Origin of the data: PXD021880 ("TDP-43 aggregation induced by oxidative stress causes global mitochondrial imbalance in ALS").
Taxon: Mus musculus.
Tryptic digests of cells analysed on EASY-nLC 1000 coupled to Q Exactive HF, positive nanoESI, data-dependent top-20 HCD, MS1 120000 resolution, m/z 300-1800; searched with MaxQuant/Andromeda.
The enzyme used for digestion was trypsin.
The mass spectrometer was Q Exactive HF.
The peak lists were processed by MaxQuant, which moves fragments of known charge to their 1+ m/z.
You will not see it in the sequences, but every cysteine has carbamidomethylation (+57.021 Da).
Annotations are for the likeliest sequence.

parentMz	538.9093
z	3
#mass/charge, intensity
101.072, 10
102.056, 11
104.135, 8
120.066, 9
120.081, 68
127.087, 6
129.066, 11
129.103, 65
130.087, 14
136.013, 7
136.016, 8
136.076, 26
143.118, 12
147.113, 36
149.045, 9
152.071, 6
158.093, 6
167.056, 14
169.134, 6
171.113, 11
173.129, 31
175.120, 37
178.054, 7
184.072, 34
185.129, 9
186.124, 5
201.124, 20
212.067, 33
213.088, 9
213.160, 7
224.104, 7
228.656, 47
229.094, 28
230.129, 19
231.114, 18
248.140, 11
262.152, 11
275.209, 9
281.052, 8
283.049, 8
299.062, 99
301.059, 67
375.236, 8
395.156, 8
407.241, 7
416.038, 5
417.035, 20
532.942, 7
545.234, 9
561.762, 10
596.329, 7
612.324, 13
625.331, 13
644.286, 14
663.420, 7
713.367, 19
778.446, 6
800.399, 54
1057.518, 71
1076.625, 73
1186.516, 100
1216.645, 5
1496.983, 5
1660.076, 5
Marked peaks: 102.056 [immonium E], 129.103 [y1-H2O], 130.087 [y1-NH3], 136.076 [immonium Y], 147.113 [y1], 212.067 [b2-NH3], 229.094 [b2], 275.209 [y2], 545.234 [y8^2], 644.286 [y10^2], 1186.516 [y9]
Suggested sequence: NNVTPDM(ox)EEMYKK
Assignment confidence: about even, 50%
Other candidates: NNVTPDMEEM(ox)YKK (about even, 45%)
Same sequence; the site is what is uncertain.
From protein: Large ribosomal subunit protein uL18 (Rpl5, Q3TKR5)